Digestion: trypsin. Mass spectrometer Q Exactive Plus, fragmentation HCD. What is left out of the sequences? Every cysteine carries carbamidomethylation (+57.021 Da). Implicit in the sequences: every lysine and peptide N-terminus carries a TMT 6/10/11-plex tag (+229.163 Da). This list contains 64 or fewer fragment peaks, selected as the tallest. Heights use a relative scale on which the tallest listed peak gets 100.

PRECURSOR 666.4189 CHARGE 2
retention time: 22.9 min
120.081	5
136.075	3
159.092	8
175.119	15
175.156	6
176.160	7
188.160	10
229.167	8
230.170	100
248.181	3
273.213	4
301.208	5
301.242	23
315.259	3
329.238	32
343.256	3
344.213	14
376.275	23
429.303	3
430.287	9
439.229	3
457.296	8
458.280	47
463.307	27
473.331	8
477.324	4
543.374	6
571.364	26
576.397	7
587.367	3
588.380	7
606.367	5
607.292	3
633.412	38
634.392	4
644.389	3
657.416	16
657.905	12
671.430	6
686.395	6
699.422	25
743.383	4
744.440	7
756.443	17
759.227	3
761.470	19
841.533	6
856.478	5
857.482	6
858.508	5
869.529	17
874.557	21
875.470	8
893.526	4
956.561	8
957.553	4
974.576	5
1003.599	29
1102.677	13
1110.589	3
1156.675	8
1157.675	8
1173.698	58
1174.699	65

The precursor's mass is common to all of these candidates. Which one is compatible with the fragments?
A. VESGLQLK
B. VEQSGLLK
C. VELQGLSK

The answer is VELQGLSK, option C.

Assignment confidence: very high, 99%
Fragment assignments:
376.275: y1
463.307: y2
576.397: y3
633.412: y4
761.470: y5
874.557: y6
1003.599: y7
329.238: b1
458.280: b2
571.364: b3
699.422: b4
756.443: b5
869.529: b6
956.561: b7
744.440: y5-NH3
301.242: a1
430.287: a2
543.374: a3
671.430: a4
841.533: a6
657.416: prec-H2O 2+
657.905: prec-NH3 2+
230.170: whole tag